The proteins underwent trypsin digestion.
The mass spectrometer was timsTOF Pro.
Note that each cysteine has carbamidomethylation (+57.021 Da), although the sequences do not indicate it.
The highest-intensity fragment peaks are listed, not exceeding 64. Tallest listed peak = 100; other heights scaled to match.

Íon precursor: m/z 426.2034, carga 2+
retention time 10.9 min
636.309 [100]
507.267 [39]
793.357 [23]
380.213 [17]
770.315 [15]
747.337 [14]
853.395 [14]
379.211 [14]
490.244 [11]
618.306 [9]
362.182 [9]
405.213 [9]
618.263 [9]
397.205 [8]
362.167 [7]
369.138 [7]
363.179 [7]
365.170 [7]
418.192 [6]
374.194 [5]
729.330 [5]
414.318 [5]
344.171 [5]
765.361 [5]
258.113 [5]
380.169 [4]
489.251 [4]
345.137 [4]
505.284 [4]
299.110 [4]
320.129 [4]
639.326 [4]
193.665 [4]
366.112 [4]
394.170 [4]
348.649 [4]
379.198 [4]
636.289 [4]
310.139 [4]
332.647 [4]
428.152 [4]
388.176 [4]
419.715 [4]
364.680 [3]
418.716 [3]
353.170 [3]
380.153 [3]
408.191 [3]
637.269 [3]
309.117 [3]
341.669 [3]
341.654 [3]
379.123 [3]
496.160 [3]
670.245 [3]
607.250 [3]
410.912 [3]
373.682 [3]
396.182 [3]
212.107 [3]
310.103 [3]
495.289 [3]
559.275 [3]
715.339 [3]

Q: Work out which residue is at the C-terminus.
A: Arginine [R].

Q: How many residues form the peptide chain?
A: 7 residues long.

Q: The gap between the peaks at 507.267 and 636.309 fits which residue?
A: gap=129.042; residue=glutamate (E); residue mass=129.043

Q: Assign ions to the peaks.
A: 310.139 [y5-NH3(2+)], 345.137 [b3], 362.182 [y3-NH3], 373.682 [y6-H2O(2+)], 379.211 [y3], 490.244 [y4-NH3], 507.267 [y4], 618.306 [y5-H2O], 636.309 [y5], 747.337 [y6-NH3]

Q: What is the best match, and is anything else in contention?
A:
1. SQEQFGR (85%)